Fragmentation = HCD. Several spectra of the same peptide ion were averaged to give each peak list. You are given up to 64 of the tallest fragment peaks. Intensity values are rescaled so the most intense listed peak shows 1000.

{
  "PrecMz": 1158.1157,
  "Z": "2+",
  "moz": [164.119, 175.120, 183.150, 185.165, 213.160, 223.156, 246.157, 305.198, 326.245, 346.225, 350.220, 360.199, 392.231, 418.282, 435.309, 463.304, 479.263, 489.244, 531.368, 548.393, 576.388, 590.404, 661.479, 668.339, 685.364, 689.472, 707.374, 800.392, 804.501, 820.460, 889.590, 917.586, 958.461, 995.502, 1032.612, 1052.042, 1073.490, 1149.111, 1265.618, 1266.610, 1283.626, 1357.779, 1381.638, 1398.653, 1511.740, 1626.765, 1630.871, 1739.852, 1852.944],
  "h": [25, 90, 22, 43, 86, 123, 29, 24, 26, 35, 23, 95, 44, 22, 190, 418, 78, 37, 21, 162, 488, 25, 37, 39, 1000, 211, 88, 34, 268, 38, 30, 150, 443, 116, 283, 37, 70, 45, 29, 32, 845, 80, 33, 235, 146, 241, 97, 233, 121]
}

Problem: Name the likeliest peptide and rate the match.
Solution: VLLHLIDIDPIDGTDPVENAR
How sure: 0.99

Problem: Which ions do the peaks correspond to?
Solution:
| m/z | ion |
|---|---|
| 175.120 | y1 |
| 185.165 | a2 |
| 213.160 | b2 |
| 246.157 | y2 |
| 326.245 | b3 |
| 360.199 | y3 |
| 435.309 | a4 |
| 463.304 | b4 |
| 479.263 | internal HLID |
| 489.244 | y4 |
| 548.393 | a5 |
| 576.388 | b5 |
| 661.479 | a6 |
| 668.339 | y6-NH3 |
| 685.364 | y6 |
| 689.472 | b6 |
| 800.392 | y7 |
| 804.501 | b7 |
| 889.590 | a8 |
| 917.586 | b8 |
| 958.461 | y9 |
| 995.502 | y18++ |
| 1032.612 | b9 |
| 1052.042 | y19++ |
| 1073.490 | y10 |
| 1149.111 | prec-H2O++ |
| 1265.618 | y12-H2O |
| 1266.610 | y12-NH3 |
| 1283.626 | y12 |
| 1357.779 | b12 |
| 1381.638 | y13-NH3 |
| 1398.653 | y13 |
| 1511.740 | y14 |
| 1626.765 | y15 |
| 1630.871 | b15 |
| 1739.852 | y16 |
| 1852.944 | y17 |